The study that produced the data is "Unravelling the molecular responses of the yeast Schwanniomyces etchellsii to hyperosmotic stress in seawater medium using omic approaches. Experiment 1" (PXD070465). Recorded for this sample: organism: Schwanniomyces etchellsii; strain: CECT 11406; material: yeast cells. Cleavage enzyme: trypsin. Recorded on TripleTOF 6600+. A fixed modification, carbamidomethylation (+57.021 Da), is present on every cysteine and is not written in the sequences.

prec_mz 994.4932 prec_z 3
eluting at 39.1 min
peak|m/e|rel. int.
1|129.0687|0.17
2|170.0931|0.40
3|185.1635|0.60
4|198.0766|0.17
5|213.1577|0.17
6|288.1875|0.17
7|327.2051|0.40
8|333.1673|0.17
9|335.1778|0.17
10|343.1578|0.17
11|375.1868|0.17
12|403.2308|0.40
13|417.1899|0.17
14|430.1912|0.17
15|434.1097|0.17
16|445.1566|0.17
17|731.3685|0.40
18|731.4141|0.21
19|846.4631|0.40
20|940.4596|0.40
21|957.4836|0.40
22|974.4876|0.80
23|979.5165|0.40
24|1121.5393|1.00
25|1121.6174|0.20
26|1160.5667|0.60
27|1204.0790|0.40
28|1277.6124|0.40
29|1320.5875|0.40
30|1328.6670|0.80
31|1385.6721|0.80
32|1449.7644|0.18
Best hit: VLNTFSDNLVHYTQDIFQDTNIDLR
Estimated confidence: 90%
Chemical formula: C132H201N35O44
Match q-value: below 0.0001
Order not shown by the fragments: V1-L2, D7-I16, Q18-D19, T20-I22, D23-R25
Ion assignments:
185.16 → a2+
213.16 → b2+
327.21 → b3+
403.23 → y3+
430.19 → internal SDNL
731.41 → y6+
974.49 → y8+
1121.54 → y9+
1160.57 → y19++
1204.08 → y20++
1277.61 → y21++
1385.67 → b12-H2O+